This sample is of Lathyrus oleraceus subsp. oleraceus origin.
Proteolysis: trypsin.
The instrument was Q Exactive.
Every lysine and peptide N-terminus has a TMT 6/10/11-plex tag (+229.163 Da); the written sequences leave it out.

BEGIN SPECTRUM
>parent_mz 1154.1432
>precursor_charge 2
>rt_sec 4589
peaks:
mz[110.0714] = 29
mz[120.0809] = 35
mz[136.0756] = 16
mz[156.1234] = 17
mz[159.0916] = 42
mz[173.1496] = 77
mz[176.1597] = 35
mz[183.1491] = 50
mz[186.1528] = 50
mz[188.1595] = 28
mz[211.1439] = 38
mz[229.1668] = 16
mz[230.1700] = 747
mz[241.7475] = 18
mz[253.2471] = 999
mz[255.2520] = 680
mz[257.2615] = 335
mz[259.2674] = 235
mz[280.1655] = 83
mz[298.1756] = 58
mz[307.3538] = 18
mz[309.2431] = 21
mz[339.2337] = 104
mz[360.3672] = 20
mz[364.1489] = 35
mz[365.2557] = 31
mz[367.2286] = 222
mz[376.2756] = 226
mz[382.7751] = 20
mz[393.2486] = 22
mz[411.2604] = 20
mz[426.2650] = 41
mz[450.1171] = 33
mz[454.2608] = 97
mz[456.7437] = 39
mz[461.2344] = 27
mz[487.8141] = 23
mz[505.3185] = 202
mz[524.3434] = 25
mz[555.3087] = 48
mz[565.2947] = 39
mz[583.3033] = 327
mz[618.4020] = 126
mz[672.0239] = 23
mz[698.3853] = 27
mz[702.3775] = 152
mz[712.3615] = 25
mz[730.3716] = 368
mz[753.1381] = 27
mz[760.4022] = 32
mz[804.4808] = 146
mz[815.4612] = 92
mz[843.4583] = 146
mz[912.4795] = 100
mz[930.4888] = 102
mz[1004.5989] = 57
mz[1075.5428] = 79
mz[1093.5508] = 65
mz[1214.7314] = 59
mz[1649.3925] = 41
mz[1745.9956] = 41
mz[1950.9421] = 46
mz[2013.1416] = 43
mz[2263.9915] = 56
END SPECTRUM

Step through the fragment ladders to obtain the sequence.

The precursor sits at m/z 1154.1432 with charge 2+, so the neutral mass is 2306.272 Da.

y series | from C-terminus | start H2O + H+ (19.018):
y1 376.2756: +357.2578 = K(+229.16)
y2 505.3185: +129.0429 = E
y3 618.4020: +113.0835 = L/I
y4 804.4808: +186.0788 = W
y6 1004.5989: +200.1181 = a gap, perhaps L/I + S, or T + V
y8 1214.7314: +210.1325 = a gap, perhaps L/I + P
Last y ion to whole peptide (MH+): 1092.55 = an unread stretch

For the b series, read from the N-terminus and start from a proton (1.007):
b1 367.2286: +366.2213 = H with the terminal +229.16
b2 454.2608: +87.0322 = S
b3 583.3033: +129.0425 = E
b4 730.3716: +147.0683 = F
b5 843.4583: +113.0867 = L/I
b6 930.4888: +87.0305 = S
b7 1093.5508: +163.0620 = Y

Reading, N- to C-terminus: HSEFLSY<gap 210.1325><gap 200.1181>WLEK (unresolved stretches are given as masses). Read L as L or I.

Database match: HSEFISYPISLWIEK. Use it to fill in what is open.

210.1325 Da is PI, whose residues add up to 210.137.
200.1181 Da is SL, whose residues add up to 200.116.
Its calculated mass is 2306.272 Da, and the precursor gives 2306.272.

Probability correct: 0.99
Peak labels: 376.2756 y1+ | 505.3185 y2+ | 618.4020 y3+ | 804.4808 y4+ | 1004.5989 y6+ | 1214.7314 y8+ | 367.2286 b1+ | 454.2608 b2+ | 583.3033 b3+ | 730.3716 b4+ | 843.4583 b5+ | 930.4888 b6+ | 1093.5508 b7+ | 565.2947 b3-H2O+ | 712.3615 b4-H2O+ | 912.4795 b6-H2O+ | 1075.5428 b7-H2O+ | 339.2337 a1+ | 426.2650 a2+ | 555.3087 a3+ | 702.3775 a4+ | 815.4612 a5+ | 280.1655 internal PIS-H2O | 298.1756 internal PIS | 364.1489 internal SEF | 411.2604 internal PISL | 110.0714 imm(H) | 120.0809 imm(F) | 136.0756 imm(Y) | 159.0916 imm(W) | 230.1700 intact tag